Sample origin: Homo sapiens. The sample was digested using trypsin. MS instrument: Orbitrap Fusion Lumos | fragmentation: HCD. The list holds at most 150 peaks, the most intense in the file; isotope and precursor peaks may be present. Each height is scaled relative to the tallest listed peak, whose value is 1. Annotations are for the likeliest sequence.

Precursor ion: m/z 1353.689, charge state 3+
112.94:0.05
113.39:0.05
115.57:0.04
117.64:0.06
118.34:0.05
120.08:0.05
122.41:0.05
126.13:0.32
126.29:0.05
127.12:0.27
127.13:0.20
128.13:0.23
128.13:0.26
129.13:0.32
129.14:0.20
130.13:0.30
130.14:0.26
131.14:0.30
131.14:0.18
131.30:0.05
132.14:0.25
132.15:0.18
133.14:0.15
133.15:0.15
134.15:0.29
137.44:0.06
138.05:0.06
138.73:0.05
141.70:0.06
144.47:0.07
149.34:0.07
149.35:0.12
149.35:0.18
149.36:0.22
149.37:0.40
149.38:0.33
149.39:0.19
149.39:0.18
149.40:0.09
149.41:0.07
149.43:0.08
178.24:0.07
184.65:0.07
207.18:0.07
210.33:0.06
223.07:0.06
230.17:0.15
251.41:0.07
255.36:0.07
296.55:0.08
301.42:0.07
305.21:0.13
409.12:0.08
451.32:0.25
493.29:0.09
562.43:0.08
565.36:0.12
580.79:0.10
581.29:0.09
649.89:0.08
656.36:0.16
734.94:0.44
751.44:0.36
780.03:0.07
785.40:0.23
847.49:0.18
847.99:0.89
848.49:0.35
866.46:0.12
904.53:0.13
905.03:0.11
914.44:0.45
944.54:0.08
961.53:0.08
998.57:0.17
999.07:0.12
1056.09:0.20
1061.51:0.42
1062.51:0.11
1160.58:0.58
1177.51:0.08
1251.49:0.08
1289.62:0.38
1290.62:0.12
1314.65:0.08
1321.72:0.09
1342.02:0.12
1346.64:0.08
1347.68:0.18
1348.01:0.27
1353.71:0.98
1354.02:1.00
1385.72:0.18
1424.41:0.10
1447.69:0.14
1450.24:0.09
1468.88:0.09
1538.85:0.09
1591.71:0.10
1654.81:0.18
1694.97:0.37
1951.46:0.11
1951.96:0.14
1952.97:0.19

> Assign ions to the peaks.
847.99 y_9²⁺; 1160.58 b_7; 914.44 b_5; 734.94 y_7²⁺; 1061.51 b_6; 1289.62 b_8; 1694.97 y_9; 751.44 y_3; 848.49 y_9²⁺ iso1; 129.13 reporter; 126.13 reporter; 130.13 reporter; 131.14 reporter; 134.15 reporter; 1348.01 parent-H2O³⁺ iso1; 127.12 reporter; 128.13 reporter; 130.14 reporter; 132.14 reporter; 451.32 y_1; 128.13 reporter; 785.40 b_4; 127.13 reporter; 1056.09 y_13²⁺; 129.14 reporter; 1385.72 y_20²⁺; 1347.68 parent-H2O³⁺; 131.14 reporter; 132.15 reporter; 1654.81 b_25²⁺; 998.57 y_12²⁺; 656.36 b_3; 133.14 reporter; 133.15 reporter; 1447.69 b_10; 305.21 tag ion; 904.53 y_10²⁺; 1290.62 b_8 iso1; 565.36 y_2; 999.07 y_12²⁺ iso1; 866.46 y_4; 905.03 y_10²⁺ iso1; 1062.51 b_6 iso1; 493.29 b_2; 1450.24 y_21²⁺; 1468.88 y_7; 1346.64 b_9; 649.89 y_5²⁺; 120.08 immonium F

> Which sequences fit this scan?
[+304.2071]-STYEEFVEGTGSLDEDTSLPEGLK[+304.2071]DWNK[+304.2071] (prob. 99%)

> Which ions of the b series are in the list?
b2, b3, b4, b5, b6, b7, b8, b9, b10 and b25.

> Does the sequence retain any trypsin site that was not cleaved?
The missed-cleavage count is 1, with no cut after K24.

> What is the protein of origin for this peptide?
Mitochondrial inner membrane m-AAA protease component AFG3L2 (AFG3L2, Q9Y4W6), residues 754 to 781.

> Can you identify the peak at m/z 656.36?
You are looking at b_3 at m/z 656.36, which corresponds to the first 3 residues (STY), charge 1+.